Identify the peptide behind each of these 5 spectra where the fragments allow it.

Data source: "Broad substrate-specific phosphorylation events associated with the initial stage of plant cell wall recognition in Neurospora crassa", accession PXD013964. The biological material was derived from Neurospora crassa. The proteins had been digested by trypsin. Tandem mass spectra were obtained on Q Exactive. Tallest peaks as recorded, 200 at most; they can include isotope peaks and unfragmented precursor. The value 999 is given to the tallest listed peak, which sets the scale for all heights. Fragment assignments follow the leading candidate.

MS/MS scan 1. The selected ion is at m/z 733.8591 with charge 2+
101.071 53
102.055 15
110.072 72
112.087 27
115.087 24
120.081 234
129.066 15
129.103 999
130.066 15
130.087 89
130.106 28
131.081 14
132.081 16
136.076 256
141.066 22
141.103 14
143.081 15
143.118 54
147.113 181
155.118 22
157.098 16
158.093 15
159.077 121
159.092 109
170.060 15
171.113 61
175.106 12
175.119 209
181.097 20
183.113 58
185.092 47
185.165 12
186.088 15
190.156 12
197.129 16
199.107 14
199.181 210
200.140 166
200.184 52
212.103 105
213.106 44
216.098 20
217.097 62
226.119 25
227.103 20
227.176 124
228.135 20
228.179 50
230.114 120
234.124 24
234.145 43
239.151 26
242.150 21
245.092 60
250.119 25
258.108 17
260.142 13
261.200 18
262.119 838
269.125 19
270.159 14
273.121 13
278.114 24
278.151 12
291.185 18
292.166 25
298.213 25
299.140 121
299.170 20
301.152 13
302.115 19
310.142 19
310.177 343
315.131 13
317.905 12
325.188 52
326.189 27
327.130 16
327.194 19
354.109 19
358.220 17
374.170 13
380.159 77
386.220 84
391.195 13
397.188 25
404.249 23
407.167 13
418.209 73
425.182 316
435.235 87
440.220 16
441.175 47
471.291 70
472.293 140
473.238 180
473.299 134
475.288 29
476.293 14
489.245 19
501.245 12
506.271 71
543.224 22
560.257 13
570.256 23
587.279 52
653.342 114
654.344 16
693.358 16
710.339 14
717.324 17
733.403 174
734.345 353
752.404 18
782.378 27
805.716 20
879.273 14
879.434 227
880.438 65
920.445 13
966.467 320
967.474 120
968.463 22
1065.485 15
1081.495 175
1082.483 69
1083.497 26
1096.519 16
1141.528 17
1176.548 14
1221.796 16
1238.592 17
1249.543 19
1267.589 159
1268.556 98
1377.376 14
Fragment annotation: y1 +R = 175.119 | y3 +PY = 435.235 | y4 +A = 506.271 | y5 +F = 653.342 | y6 +E = 782.378 | y7 +P = 879.434 | y7^2+ = 440.220 | y8 +S = 966.467 | y9 +D = 1081.495 | y10 +W = 1267.589 | b2 +AK = 200.140 | b3 +W = 386.220 | b4 +D = 501.245 | y1-NH3 = 158.093 | y3-NH3 = 418.209 | y4-NH3 = 489.245 | b2-NH3 = 183.113 | a3 = 358.220 | int PEF = 374.170 | immonium E = 102.055 | immonium R-NH3 = 112.087 | immonium F = 120.081 | immonium Y = 136.076 | immonium W = 159.092 | y5 isotope = 654.344 | y7 isotope = 880.438 | y8 isotope = 967.474
Assignment: AKWDSPEFAPYR [99%]
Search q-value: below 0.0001

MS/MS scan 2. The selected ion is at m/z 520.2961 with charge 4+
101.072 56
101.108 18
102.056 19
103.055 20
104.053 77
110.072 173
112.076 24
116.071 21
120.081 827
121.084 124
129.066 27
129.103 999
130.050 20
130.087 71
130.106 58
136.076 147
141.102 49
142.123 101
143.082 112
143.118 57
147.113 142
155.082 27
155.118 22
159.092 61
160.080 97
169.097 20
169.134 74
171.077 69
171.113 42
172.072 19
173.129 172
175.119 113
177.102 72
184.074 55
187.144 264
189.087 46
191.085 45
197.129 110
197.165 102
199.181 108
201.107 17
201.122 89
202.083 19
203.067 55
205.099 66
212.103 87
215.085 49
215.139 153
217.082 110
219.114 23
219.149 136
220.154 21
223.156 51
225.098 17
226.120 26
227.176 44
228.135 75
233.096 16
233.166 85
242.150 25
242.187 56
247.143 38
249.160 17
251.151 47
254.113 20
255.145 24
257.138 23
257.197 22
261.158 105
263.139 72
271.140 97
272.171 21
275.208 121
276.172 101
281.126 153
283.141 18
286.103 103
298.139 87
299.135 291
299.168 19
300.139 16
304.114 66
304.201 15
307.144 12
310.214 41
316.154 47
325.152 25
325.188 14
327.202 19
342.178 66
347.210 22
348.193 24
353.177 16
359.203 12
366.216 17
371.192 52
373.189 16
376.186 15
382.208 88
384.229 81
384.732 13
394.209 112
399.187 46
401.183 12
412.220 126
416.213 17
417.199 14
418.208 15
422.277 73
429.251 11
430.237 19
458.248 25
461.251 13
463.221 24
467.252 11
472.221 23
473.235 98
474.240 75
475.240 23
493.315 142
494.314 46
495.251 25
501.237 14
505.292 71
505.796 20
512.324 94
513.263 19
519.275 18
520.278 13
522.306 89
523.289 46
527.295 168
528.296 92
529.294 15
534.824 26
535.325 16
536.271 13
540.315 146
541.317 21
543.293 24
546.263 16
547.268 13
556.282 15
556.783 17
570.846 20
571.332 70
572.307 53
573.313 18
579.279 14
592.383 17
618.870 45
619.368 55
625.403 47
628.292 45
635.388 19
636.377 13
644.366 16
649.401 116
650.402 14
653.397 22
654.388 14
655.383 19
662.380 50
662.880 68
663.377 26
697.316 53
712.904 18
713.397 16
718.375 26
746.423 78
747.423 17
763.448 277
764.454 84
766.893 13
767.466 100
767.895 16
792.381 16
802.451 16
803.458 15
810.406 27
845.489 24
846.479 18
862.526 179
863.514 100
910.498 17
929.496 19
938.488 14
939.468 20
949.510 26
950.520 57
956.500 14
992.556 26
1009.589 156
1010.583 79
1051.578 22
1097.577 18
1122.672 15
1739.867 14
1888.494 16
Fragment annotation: y1 +K = 147.113 | y2 +K = 275.208 | y3 +F = 422.277 | y4 +A = 493.315 | y5 +V = 592.383 | y6 +G = 649.401 | y7 +N = 763.448 | y9 +FV = 1009.589 | y9^2+ = 505.292 | y10 +L = 1122.672 | y13^2+ +TDS = 713.397 | b2 +KI = 242.187 | b6 = 540.315 | b7 +L = 653.397 | b7^2+ = 327.202 | b10 +TDS = 956.500 | y1-H2O = 129.103 | y1-NH3 = 130.087 | y2-H2O = 257.197 | y7-NH3 = 746.423 | y8-NH3 = 845.489 | y9-NH3 = 992.556 | b6-H2O = 522.306 | b6-NH3 = 523.289 | b7-H2O = 635.388 | b7-NH3 = 636.377 | b10-H2O = 938.488 | b11-H2O = 1051.578 | a1 = 101.108 | a6 = 512.324 | a7 = 625.403 | int GGS-H2O = 184.074 | int GGS = 202.083 | int PGG = 212.103 | int GVA = 228.135 | int VNG = 271.140 | int TDS-H2O = 286.103 | int PGGS = 299.135 | int TDS = 304.114 | int IPGG = 325.188 | int NGVA = 342.178 | int AFK = 347.210 | int SLF = 348.193 | int PGGSL = 412.220 | int SLTD = 417.199 | int FVNG = 418.208 | int DSLF = 463.221 | immonium F = 120.081 | immonium F isotope = 121.084 | y1-H2O isotope = 130.106 | int PGGS isotope = 300.139 | y4 isotope = 494.314 | y9^2+ isotope = 505.796 | b6 isotope = 541.317 | y6 isotope = 650.402 | y7-NH3 isotope = 747.423 | y7 isotope = 764.454
Assignment: KIPGGSLTDSLFVNGVAFKK [99%]
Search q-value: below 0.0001

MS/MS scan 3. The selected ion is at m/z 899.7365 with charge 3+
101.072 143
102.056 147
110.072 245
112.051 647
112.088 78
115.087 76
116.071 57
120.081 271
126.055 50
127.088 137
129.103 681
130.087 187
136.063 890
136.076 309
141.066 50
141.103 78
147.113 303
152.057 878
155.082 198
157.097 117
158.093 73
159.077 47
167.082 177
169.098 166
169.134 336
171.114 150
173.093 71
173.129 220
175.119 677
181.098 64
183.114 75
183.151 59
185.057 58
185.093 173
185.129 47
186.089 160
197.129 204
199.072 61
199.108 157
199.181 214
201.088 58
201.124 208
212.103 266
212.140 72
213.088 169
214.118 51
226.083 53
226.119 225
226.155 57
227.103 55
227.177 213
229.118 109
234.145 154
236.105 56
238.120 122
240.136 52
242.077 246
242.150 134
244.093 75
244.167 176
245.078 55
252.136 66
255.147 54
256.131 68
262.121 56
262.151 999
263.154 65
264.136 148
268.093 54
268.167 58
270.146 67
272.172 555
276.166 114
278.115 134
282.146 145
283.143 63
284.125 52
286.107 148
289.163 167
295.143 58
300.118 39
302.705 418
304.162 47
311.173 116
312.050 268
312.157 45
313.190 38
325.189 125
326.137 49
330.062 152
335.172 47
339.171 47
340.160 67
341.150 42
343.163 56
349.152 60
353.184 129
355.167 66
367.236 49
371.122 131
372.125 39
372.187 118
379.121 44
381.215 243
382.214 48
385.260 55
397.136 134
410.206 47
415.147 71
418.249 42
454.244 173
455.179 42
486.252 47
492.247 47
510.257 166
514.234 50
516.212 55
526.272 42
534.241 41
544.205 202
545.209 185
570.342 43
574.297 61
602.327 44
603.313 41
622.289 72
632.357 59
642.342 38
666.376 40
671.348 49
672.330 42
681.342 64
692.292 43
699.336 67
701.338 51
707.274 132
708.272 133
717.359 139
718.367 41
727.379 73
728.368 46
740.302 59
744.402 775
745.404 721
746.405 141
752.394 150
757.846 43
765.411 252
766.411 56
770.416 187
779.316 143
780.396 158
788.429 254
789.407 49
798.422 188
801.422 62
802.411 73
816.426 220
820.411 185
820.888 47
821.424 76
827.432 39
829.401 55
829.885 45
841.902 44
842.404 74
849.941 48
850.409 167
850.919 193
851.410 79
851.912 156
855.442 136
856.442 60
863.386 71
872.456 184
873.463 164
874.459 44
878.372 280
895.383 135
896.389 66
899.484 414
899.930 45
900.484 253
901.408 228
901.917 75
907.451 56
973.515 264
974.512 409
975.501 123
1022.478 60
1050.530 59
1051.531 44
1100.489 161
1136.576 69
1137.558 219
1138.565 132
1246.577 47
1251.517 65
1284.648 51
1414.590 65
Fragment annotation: y1 +K = 147.113 | y2 +S = 234.145 | y3 +F = 381.215 | y4 +E = 510.257 | y7 +PNV = 820.411 | b7 = 717.359 | b8 +V = 816.426 | y1-H2O = 129.103 | y1-NH3 = 130.087 | y4-H2O = 492.247 | y6-H2O^2+ = 353.184 | y7-H2O = 802.411 | b3-H2O = 355.167 | b4-H2O = 454.244 | b7-H2O = 699.336 | b8-H2O = 798.422 | a8 = 788.429 | immonium E = 102.056 | immonium R-NH3 = 112.088 | immonium F = 120.081 | b7 isotope = 718.367
Assignment: RESVSASVPPSAGPDSADS(+79.97)PNVEFSK [70%]; alternatively RESVSASVPPS(+79.97)AGPDSADSPNVEFSK [10%]; alternatively RESVSASVPPSAGPDS(+79.97)ADSPNVEFSK [5%]
The doubt is over which residue is modified.

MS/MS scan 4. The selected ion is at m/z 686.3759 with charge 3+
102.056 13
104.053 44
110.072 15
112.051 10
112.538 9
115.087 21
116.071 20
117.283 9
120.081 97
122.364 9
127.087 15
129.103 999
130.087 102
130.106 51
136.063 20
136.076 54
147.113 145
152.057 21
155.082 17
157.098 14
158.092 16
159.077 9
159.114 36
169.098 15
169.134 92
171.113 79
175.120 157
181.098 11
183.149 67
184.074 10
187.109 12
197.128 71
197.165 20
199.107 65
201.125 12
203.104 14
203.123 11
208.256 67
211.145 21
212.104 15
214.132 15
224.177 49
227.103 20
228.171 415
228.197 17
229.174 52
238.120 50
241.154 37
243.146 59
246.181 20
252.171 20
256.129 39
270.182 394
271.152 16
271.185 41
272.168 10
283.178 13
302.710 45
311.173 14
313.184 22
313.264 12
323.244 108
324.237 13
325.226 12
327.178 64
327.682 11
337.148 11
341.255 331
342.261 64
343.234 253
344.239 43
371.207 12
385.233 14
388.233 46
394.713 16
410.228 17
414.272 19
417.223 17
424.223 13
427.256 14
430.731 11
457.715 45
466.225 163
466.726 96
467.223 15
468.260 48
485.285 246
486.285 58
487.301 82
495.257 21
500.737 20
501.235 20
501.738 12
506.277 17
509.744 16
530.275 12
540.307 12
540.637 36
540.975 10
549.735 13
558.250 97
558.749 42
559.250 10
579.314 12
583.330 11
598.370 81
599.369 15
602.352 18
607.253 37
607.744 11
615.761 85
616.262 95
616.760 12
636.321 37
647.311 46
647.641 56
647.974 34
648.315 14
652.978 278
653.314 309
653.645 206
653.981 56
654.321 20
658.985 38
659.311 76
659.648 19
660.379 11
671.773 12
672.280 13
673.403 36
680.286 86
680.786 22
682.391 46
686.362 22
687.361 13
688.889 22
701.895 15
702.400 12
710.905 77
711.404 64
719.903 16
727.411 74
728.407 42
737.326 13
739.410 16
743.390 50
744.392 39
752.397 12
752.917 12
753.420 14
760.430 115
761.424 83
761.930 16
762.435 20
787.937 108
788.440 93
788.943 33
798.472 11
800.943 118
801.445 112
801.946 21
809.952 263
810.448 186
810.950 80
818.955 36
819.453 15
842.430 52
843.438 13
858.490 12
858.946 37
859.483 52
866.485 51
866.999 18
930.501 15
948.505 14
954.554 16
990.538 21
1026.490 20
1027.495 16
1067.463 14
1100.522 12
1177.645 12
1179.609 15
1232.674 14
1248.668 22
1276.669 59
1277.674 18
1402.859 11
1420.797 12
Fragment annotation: y1 +K = 147.113 | y2 +V = 246.181 | y3 +P = 343.234 | y4 +A = 414.272 | y6 +ST = 602.352 | y8 +PV = 798.472 | y17^2+ = 858.946 | b2 +VK = 228.171 | b3 +I = 341.255 | b5^2+ +PT = 270.182 | y1-H2O = 129.103 | y1-NH3 = 130.087 | y3-H2O = 325.226 | y14-H3PO4^2+ = 682.391 | y15-H3PO4 = 1420.797 | y15-H3PO4^2+ = 710.905 | y16-H3PO4^2+ = 761.424 | y17-H3PO4^2+ = 809.952 | y18-H3PO4^2+ = 866.485 | b2-NH3 = 211.145 | b3-H2O = 323.244 | a3 = 313.264 | int PTG-H2O = 238.120 | int PTG = 256.129 | int PTGPA = 424.223 | int PTGPAA = 495.257 | y1-H2O isotope = 130.106 | b2 isotope = 229.174 | b3 isotope = 342.261 | y3 isotope = 344.239 | y15-H3PO4^2+ isotope = 711.404 | y16-H3PO4^2+ isotope = 761.930 | y16-H3PO4^2+ 2nd isotope = 762.435 | y17-H3PO4^2+ isotope = 810.448 | y17-H3PO4^2+ 2nd isotope = 810.950
Assignment: VKIPTGPAATS(+79.97)RPVSTAPVK [60%]; alternatively VKIPTGPAAT(+79.97)SRPVSTAPVK [25%]
The doubt is over which residue is modified.

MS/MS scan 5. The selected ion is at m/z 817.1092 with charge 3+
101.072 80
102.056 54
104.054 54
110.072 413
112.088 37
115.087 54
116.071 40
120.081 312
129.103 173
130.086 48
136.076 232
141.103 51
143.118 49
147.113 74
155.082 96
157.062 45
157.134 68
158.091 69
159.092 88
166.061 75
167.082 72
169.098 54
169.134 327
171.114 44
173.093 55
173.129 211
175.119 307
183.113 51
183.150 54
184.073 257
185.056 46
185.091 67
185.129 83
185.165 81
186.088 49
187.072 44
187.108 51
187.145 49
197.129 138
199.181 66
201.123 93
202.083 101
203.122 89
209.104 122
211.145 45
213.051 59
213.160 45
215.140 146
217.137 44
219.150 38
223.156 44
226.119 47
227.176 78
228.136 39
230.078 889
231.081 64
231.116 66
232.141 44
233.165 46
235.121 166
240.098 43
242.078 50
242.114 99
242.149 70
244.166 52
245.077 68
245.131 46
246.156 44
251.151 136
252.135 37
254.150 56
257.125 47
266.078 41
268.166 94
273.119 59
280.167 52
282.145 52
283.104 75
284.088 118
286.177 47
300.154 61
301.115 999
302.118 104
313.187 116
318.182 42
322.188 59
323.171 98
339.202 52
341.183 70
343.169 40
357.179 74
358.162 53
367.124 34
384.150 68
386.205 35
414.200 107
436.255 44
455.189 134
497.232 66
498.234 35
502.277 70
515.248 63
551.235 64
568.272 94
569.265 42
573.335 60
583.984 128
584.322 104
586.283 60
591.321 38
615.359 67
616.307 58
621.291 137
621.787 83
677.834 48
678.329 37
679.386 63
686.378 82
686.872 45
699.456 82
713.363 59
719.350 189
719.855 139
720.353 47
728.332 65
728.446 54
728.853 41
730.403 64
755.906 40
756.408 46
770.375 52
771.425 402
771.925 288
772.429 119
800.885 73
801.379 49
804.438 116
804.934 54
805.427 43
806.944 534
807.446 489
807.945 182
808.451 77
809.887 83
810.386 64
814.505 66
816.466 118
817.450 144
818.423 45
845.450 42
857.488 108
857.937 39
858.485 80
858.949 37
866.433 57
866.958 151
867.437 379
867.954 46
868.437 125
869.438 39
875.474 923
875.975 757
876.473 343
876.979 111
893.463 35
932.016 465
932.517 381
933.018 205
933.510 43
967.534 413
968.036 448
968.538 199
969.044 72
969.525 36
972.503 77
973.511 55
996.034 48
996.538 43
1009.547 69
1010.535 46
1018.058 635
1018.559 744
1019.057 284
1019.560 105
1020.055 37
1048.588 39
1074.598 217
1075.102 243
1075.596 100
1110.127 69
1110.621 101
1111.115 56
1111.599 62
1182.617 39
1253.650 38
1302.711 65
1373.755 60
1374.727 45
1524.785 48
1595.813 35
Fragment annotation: y1 +R = 175.119 | y2 +A = 246.156 | y5 +AAN = 502.277 | y6 +L = 615.359 | y7 +I = 728.446 | y8 +E = 857.488 | y13^2+ = 686.378 | y15^2+ +GL = 771.425 | y16^2+ +A = 806.944 | y17^2+ +H = 875.474 | y18^2+ +I = 932.016 | y19^2+ +A = 967.534 | y20^2+ +T = 1018.058 | y21^2+ +L = 1074.598 | y22^2+ +A = 1110.127 | b2 +ND = 230.078 | b3 +A = 301.115 | b4 +L = 414.200 | b5 +T = 515.248 | b6 +A = 586.283 | b20^2+ = 1009.547 | y1-NH3 = 158.091 | y11-NH3 = 1182.617 | y11-H2O^2+ = 591.321 | y17-NH3^2+ = 866.958 | b2-NH3 = 213.051 | b3-H2O = 283.104 | b3-NH3 = 284.088 | b5-H2O = 497.232 | b6-H2O = 568.272 | a2 = 202.083 | a3 = 273.119 | a4 = 386.205 | int GL-CO = 143.118 | int TA-H2O = 155.082 | int AL-CO = 157.134 | int GL = 171.114 | int TA = 173.093 | int AL = 185.129 | int AN = 186.088 | int DA = 187.072 | int LT-CO = 187.145 | int LT-H2O = 197.129 | int IL-CO = 199.181 | int HA = 209.104 | int LT = 215.140 | int IH-CO = 223.156 | int IL = 227.176 | int AGL = 242.149 | int DE = 245.077 | int IH = 251.151 | int AAN = 257.125 | int ALT-H2O = 268.166 | int ALT = 286.177 | int DAL = 300.154 | int AIH = 322.188 | int DEI = 358.162 | immonium E = 102.056 | immonium H = 110.072 | immonium R-NH3 = 112.088 | b2 isotope = 231.081 | b3 isotope = 302.118 | b5-H2O isotope = 498.234 | y15^2+ isotope = 771.925 | y15^2+ 2nd isotope = 772.429 | y16^2+ isotope = 807.446 | y16^2+ 2nd isotope = 807.945 | y16^2+ 3rd isotope = 808.451 | y8 isotope = 858.485 | y17^2+ isotope = 875.975 | y17^2+ 2nd isotope = 876.473 | y17^2+ 3rd isotope = 876.979 | y18^2+ isotope = 932.517 | y18^2+ 2nd isotope = 933.018 | y19^2+ isotope = 968.036 | y19^2+ 2nd isotope = 968.538 | y19^2+ 3rd isotope = 969.044 | y20^2+ isotope = 1018.559 | y20^2+ 2nd isotope = 1019.057 | y20^2+ 3rd isotope = 1019.560 | y21^2+ isotope = 1075.102 | y21^2+ 2nd isotope = 1075.596 | y22^2+ isotope = 1110.621 | y22^2+ 2nd isotope = 1111.115
Assignment: NDALTAIHAGLTAARDEILAANAR at M+1 [90%]